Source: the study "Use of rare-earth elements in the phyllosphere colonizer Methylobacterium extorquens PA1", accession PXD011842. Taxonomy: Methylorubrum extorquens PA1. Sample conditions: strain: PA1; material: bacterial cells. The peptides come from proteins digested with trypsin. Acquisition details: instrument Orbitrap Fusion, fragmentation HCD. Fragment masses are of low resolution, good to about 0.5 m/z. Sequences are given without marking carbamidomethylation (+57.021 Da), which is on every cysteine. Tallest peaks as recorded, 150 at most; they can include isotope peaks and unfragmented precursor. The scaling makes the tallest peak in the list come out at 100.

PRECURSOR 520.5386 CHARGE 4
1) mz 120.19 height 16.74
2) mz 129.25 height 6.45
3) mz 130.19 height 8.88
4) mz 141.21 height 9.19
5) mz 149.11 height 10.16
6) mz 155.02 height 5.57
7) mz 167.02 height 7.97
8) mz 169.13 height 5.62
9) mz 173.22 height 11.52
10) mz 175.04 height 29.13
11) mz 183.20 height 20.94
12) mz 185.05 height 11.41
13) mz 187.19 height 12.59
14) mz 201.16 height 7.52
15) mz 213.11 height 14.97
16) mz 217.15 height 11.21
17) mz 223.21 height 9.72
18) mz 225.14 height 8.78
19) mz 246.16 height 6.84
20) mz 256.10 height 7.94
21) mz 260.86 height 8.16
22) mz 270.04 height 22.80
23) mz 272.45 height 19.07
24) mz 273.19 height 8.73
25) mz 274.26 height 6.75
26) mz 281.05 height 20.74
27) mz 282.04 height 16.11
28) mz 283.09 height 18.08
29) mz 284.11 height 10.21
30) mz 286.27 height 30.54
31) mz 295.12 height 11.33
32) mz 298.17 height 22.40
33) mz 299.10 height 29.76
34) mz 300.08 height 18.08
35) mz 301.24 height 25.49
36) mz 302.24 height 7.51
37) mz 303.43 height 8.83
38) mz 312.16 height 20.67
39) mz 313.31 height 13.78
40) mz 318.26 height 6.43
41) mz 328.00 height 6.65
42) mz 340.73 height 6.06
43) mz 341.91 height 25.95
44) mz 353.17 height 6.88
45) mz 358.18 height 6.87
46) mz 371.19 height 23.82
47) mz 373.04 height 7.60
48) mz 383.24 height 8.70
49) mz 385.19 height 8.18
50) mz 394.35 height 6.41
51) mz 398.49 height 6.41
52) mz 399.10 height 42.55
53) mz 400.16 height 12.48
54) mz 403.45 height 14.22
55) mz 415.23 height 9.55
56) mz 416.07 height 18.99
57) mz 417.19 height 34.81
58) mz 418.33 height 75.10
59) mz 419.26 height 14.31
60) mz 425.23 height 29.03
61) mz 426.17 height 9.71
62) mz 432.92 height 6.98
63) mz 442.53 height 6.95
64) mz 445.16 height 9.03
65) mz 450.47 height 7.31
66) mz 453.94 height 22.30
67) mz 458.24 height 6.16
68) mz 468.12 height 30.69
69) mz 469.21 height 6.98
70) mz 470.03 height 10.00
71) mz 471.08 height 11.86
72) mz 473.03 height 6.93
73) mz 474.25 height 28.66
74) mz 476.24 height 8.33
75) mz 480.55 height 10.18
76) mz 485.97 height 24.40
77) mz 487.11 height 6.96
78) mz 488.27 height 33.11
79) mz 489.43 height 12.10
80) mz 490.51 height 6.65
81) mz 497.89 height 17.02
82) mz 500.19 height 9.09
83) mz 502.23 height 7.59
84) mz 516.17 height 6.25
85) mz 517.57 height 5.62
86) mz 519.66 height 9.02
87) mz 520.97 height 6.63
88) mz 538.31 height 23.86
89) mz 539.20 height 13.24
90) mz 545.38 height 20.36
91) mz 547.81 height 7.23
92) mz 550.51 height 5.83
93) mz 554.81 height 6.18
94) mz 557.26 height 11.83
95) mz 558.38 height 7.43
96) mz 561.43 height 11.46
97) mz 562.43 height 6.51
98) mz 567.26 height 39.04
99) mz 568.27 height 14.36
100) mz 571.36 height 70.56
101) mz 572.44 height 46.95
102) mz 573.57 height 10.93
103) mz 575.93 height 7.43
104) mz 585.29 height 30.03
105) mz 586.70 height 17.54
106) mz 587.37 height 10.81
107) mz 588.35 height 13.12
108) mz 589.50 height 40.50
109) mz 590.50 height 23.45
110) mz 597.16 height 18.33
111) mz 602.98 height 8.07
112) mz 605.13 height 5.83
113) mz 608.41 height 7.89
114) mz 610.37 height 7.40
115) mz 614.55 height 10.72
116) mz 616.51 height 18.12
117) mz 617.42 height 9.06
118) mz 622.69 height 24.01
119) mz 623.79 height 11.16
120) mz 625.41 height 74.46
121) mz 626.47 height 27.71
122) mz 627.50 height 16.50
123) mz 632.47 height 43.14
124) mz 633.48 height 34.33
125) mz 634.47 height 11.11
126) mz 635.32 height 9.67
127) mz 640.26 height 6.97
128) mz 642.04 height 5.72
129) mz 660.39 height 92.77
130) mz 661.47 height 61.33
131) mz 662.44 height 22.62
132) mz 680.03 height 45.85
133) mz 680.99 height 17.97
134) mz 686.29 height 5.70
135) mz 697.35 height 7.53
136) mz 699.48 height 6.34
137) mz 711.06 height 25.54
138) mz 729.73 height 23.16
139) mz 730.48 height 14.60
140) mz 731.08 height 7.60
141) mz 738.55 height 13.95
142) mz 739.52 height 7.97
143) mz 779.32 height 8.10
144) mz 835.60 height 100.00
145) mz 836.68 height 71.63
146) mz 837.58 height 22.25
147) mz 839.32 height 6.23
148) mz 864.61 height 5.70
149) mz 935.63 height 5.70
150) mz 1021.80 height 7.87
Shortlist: {"RLFATAPDGESVPISLLHR": "very strong"}
Modified residues: none; Formula: C93H151N27O27; Calculated mass: 2078.1273 Da; Share of listed intensity explained: 28%; Backbone bonds with an ion: 12 of 18; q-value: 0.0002; Observed mass: 2078.125 Da; Stretches of unproven order: R1-F3, P7-G9, E10-V12
Peak identities: imm(F) at 120.19 | y1 at 175.04 | b5(2+) or y2-NH3 at 295.12 | y2 at 312.16 | b3 at 417.19 | y7(2+) at 418.33 | y3 at 425.23 | y3+i at 426.17 | b4 at 488.27 | b4+i at 489.43 | y4 at 538.31 | b5-H2O at 571.36 | y10(2+) at 575.93 | b5 at 589.50 | y5 at 625.41 | y5+i at 626.47 | b6 at 660.39 | y6 at 738.55 | y6+i at 739.52 | y7 at 835.60